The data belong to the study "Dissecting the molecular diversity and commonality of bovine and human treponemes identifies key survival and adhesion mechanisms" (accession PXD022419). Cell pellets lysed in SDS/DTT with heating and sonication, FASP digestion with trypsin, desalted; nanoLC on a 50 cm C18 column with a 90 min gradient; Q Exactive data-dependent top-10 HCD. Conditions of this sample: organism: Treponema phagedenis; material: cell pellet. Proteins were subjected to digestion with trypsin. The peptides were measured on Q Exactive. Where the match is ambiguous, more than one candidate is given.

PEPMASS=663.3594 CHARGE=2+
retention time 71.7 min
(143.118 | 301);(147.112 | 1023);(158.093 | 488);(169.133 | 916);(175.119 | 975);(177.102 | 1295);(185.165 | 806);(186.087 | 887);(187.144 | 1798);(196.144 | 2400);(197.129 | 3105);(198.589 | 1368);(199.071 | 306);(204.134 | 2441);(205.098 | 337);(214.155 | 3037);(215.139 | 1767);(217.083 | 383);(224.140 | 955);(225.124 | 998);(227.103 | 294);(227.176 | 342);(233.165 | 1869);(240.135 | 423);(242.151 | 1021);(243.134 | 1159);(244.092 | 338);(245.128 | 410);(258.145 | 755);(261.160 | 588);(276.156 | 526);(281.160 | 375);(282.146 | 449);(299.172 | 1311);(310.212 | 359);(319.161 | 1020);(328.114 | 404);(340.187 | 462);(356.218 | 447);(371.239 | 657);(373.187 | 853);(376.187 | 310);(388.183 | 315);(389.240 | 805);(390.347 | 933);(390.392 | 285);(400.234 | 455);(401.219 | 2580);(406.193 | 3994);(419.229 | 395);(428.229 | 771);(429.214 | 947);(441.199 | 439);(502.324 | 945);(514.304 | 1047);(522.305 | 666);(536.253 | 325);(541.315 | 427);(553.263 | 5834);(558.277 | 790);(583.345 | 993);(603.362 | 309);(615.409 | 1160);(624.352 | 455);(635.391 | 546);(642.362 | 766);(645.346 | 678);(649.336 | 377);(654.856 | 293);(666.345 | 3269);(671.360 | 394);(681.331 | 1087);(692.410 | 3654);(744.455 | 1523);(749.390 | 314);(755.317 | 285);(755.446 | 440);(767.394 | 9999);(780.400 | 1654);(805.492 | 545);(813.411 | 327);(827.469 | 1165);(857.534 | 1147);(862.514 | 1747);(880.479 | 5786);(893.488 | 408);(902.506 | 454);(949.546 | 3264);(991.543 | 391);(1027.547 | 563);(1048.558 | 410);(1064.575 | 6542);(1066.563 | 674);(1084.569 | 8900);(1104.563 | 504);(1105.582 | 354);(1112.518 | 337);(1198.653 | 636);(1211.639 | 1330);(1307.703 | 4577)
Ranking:
1. QLGFITLFSDGK (prob. 0.99)
Modified residues: none; Elemental formula: C62H96N14O18; Error: +1.2 ppm; Bonds covered: 10 of 11; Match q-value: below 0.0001; Measured neutral mass: 1324.704 Da; Residues whose order the peaks leave open: Q1-L2
Ions assigned: y1 at 147.112 | int(GF-CO) at 177.102 | int(IT-CO) at 187.144 | int(IT-H2O) at 197.129 | y2 at 204.134 | int(GF) at 205.098 | a2 at 214.155 | int(IT) at 215.139 | b2-H2O at 224.140 | b2-NH3 at 225.124 | b2 at 242.151 | b3-H2O at 281.160 | b3-NH3 at 282.146 | b3 at 299.172 | y3 at 319.161 | y4-H2O at 388.183 | y4 at 406.193 | int(GFIT) at 419.229 | b4-H2O at 428.229 | b4-NH3 at 429.214 | b5-H2O at 541.315 | y5 at 553.263 | b6-H2O at 642.362 | y6 at 666.345 | y7-H2O at 749.390 | b7-H2O at 755.446 | y7 at 767.394 | y8 at 880.479 | b8-H2O at 902.506 | y9 at 1027.547 | y10-H2O at 1066.563 | y10 at 1084.569 | b10-H2O at 1104.563
Looks chimeric with: IFDSGLGISIFR/2 at m/z 662.87, with y1 at 175.119 | b2 at 261.160 | b3 at 376.187 | y4 at 522.305 | y5 at 635.391 | y6 at 692.410 | y7 at 805.492 | y8 at 862.514 | y9 at 949.546 | y10 at 1064.575 | y11 at 1211.639